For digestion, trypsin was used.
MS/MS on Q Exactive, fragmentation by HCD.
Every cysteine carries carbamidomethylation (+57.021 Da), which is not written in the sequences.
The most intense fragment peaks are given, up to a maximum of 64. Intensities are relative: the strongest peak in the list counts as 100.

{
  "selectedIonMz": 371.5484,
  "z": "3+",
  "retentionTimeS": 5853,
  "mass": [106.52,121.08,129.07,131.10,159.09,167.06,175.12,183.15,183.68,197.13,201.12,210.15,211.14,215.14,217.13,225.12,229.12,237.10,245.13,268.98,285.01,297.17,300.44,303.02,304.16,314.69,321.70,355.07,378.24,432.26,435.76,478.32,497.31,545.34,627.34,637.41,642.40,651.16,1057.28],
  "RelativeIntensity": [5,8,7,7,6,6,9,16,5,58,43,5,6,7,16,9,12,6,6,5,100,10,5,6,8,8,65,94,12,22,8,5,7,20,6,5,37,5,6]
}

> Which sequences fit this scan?
ELDLPLKER (confidence 0.99)

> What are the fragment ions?
mz,ion
175.12,y1
215.14,a2
225.12,b2-H2O
304.16,y2
321.70,y5(2+)
378.24,y6(2+)
432.26,y3
435.76,y7(2+)
545.34,y4
642.40,y5